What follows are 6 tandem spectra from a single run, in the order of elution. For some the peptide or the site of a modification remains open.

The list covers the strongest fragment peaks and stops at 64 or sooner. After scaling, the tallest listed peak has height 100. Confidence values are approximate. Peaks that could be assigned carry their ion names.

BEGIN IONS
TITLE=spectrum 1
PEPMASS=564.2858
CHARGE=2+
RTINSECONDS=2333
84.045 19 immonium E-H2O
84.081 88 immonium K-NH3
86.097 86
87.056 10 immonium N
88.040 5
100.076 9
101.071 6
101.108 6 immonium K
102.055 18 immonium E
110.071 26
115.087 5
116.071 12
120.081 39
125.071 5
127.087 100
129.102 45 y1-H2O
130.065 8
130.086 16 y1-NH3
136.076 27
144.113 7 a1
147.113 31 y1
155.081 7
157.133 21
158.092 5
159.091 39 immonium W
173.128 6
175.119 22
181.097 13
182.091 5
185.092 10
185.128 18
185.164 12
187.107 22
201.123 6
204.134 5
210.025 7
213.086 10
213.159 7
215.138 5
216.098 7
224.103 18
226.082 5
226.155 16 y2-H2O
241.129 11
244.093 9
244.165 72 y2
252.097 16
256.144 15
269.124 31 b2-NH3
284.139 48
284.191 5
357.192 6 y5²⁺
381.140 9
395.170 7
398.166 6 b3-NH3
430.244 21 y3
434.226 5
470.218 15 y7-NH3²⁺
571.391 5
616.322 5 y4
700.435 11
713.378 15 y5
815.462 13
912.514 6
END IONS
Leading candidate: K[Carbamyl]NEPWWPK (90%)
Formula: C54H74N14O13
Theoretical neutral mass: 1126.5560 Da
Error: +0.9 ppm
Measured neutral mass: 1126.557 Da
Order not shown by the fragments: K1-E3

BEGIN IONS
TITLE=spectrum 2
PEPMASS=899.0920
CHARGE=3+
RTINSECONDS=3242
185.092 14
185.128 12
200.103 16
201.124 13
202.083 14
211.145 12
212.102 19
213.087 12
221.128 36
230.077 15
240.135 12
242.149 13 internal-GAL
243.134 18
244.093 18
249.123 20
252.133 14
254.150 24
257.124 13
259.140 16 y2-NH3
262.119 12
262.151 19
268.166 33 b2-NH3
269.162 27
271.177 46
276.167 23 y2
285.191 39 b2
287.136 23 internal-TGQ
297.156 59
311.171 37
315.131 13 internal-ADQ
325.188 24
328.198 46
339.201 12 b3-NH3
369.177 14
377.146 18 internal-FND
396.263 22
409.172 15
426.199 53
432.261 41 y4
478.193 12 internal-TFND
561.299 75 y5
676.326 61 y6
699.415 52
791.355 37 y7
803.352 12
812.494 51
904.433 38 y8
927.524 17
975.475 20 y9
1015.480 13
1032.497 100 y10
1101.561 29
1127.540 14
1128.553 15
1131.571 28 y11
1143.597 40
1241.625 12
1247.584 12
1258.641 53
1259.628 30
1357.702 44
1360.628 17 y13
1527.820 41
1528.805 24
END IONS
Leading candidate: LK[Carbamyl]AADQMTGQTFNDVGALDDEGVTR (40%) / none of these (60%)
Measured neutral mass: 2694.254 Da

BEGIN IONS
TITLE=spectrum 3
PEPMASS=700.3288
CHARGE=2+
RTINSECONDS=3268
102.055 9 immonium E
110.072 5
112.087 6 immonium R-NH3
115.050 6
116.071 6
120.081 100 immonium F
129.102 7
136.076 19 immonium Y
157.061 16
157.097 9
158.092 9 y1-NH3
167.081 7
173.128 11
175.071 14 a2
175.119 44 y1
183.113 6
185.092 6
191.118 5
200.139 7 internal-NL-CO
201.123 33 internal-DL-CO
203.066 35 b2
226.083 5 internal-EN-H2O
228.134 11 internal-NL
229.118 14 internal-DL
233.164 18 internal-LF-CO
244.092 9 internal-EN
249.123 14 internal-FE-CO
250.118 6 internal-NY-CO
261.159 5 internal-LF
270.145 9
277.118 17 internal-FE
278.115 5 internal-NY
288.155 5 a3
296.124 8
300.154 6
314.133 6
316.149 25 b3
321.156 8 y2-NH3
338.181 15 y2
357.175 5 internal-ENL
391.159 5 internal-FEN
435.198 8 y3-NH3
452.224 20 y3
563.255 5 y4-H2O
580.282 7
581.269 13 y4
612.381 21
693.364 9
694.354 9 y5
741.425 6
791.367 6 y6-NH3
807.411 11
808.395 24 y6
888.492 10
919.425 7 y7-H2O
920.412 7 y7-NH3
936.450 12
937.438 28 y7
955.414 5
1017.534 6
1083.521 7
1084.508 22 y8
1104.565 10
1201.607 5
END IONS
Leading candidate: SDLFENLQ[Deamidated]NYR (70%) / SDLFEN[Deamidated]LQNYR (25%)
Measured neutral mass: 1398.643 Da

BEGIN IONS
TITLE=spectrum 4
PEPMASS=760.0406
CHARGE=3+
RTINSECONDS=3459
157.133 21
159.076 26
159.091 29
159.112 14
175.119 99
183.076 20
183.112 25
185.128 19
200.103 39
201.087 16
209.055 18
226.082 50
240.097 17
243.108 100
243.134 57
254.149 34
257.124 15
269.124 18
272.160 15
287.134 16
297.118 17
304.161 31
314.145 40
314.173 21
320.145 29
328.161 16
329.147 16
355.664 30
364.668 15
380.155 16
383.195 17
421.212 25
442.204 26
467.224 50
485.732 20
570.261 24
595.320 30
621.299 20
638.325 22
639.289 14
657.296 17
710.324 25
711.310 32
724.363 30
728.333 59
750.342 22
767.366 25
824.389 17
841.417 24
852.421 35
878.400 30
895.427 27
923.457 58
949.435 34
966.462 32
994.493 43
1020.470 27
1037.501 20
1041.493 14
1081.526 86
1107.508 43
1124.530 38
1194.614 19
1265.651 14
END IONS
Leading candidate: not identified
Measured neutral mass: 2277.100 Da

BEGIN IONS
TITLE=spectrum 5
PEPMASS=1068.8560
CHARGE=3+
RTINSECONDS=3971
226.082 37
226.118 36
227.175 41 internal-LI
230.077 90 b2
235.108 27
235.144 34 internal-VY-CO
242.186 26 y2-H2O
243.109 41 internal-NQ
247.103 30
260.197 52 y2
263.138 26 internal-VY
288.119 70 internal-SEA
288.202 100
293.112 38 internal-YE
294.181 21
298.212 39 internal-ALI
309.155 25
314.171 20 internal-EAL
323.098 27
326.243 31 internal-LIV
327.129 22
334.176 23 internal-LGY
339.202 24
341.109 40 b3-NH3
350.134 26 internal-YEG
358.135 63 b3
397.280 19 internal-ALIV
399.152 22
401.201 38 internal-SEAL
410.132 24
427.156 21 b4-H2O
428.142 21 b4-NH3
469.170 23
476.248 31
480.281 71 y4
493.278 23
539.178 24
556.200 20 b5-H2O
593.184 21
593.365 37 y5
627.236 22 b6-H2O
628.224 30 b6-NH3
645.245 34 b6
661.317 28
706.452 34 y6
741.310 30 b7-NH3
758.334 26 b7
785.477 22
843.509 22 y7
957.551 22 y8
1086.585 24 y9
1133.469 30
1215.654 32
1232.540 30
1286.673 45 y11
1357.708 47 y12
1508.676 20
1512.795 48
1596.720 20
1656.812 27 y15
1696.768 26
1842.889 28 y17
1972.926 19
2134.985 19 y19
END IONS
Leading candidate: DNQSEALIVVYEGEGNQAAEENHLLGYLK with an M+1 precursor (99%)
Formula: C139H215N37O50
Theoretical neutral mass: 3202.5419 Da
Measured neutral mass: 3203.546 Da (M+1 peak)
Order not shown by the fragments: D1-N2, S4-A6, I8-V10, Y11-E12, G13-E14, G15-Q17, A19-E20, G26-Y27, L28-K29

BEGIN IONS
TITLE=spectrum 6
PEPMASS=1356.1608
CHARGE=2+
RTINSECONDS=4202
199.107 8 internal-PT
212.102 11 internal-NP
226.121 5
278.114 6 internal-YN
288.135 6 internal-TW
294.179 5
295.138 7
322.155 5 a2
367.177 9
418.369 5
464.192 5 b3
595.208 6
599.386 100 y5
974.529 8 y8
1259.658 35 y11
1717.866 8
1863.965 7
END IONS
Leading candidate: WYNPTWFSEQIPSTPYDPTILR (60%) / none of these (40%)
Measured neutral mass: 2710.307 Da

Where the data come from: The proteins underwent trypsin digestion. Fragmentation type: HCD.